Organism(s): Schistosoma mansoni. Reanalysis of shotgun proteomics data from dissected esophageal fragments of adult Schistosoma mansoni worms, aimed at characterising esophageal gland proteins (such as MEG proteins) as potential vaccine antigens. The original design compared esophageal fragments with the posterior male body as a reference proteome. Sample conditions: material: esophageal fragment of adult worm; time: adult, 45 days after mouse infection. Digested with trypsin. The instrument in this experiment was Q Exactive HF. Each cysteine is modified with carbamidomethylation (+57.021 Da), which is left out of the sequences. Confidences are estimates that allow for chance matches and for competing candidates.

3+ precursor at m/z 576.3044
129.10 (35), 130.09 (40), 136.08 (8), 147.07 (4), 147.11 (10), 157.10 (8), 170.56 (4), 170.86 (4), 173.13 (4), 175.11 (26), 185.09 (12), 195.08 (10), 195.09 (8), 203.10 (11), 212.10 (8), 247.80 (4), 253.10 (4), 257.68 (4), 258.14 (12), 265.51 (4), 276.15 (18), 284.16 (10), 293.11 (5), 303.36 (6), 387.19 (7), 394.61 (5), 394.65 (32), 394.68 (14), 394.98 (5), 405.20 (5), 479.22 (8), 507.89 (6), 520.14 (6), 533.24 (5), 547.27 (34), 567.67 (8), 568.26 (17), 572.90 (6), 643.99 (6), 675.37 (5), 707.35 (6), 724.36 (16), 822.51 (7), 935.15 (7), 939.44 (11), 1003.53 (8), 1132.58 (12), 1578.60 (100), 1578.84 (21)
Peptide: TTVVGHETINKPTSDK
Assignment confidence: high
Mods: none
Elemental formula: C73H123N21O27
Calculated monoisotopic mass: 1725.8897 Da
Error: +1.0 ppm
Share of listed intensity explained: 36%
Cleavages seen: 6 of 15
Precursor neutral mass: 1725.891 Da
Annotation: 129.10 y1-H2O+, 130.09 y1-NH3+, 147.11 y1+, 175.11 a2+, 185.09 b2-H2O+, 203.10 b2+, 284.16 b3-H2O+, 547.27 y5+, 675.37 y6+, 724.36 b7+, 1003.53 y9+, 1132.58 y10+